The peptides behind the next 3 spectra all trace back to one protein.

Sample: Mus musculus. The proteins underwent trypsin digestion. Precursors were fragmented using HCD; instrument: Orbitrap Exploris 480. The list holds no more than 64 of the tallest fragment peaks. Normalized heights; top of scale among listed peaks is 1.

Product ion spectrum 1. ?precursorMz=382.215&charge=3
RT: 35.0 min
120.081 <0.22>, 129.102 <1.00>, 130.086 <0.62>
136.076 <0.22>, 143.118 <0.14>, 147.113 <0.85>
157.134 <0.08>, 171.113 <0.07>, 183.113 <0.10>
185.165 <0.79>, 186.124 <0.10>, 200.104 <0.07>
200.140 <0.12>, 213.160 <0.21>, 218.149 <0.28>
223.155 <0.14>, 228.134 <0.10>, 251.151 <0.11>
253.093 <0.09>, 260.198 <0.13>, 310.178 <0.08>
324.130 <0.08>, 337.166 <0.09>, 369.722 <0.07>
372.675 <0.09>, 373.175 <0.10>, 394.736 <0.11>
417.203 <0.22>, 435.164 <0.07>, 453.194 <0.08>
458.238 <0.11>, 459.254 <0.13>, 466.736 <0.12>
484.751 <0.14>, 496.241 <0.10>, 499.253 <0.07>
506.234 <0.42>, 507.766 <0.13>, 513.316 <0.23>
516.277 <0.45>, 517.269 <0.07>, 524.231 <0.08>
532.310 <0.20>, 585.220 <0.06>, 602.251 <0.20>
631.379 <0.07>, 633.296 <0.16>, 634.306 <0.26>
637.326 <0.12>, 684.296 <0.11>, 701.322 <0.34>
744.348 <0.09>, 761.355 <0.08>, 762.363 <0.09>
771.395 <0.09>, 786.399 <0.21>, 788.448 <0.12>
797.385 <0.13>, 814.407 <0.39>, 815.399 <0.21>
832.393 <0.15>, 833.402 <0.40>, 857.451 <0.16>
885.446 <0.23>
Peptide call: INESRDVLAK
Posterior probability: 0.99
Ion assignments: y1-H2O 129.102, y1 147.113, y1-NH3 130.086, y9²⁺ 516.277, b7 814.407, y2 218.149, y9-NH3²⁺ 507.766, b7-NH3 797.385, y8²⁺ 459.254, y7 788.448, a2 200.140, y7²⁺ 394.736, internal SRDV 458.238, b2 228.134
Likely interfering peptide: VLVAQHDAYK (3+), giving b2 213.160, y2 310.178, y4 496.241, y5 633.296, y6 761.355, y7 832.393

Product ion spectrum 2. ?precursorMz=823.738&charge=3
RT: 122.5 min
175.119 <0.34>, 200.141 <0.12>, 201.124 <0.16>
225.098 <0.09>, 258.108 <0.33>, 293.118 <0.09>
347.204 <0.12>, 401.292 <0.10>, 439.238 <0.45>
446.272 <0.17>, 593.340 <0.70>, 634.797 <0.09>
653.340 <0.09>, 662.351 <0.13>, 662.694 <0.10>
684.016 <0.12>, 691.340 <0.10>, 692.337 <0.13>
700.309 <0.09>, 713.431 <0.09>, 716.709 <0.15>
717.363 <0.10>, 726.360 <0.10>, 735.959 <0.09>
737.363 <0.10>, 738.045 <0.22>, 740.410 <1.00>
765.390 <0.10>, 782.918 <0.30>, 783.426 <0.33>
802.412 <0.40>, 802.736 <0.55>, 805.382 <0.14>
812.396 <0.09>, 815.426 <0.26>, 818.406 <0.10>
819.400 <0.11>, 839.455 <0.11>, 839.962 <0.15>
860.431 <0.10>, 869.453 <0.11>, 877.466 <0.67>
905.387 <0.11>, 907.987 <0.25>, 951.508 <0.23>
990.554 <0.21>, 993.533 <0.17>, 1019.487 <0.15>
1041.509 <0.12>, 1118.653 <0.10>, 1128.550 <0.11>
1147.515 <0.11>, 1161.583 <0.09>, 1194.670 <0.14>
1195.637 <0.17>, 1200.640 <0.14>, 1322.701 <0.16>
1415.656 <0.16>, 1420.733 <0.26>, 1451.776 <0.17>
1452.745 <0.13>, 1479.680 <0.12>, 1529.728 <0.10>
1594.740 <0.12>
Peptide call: AGEYM[Oxidation]SHLLEQGFLHFFVTAR
Posterior probability: 0.99
Ion assignments: y6 740.410, y5 593.340, y7 877.466, y7²⁺ 439.238, prec-CH4SO³⁺ 802.412, y1 175.119, y13²⁺ iso1 783.426, b3 258.108, y13²⁺ 782.918, y15²⁺ 907.987, y16²⁺ 951.508, y8 990.554, y4 446.272, internal VT 201.124, b13-CH4SO 1415.656, y11 1322.701, y14²⁺ iso1 839.962, y3 347.204, b10 1147.515, y14²⁺ 839.455, b8 905.387, y12-H2O²⁺ 717.363, y7-NH3 860.431, internal SH 225.098, y11-NH3²⁺ 653.340

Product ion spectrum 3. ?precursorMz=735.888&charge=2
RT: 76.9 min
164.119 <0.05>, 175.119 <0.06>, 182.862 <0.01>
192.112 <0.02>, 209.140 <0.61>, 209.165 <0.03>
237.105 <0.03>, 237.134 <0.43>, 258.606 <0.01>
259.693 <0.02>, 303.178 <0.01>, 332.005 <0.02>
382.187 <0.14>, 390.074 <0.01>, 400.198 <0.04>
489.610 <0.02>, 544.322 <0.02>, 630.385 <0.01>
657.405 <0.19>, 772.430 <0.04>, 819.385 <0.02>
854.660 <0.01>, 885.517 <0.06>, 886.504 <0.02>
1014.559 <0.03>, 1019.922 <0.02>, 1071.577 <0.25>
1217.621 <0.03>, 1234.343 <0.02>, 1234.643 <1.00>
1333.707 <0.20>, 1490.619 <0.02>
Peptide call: HVYGELDLQIQR
Posterior probability: 0.99
Ion assignments: y10 1234.643, a2 209.140, b2 237.134, y9 1071.577, y11 1333.707, y5 657.405, b3-H2O 382.187, y1 175.119, y7 885.517, y6 772.430, b3 400.198, y8 1014.559, y10-NH3 1217.621, y4 544.322, y2 303.178

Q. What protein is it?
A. Coagulation factor XIII A chain (F13a1, Q8BH61).

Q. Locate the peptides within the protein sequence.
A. AGEYMSHLLEQGFLHFFVTAR (592-612), INESRDVLAK (613-622), HVYGELDLQIQR (717-728).

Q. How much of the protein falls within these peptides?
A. 43/732 residues (6%).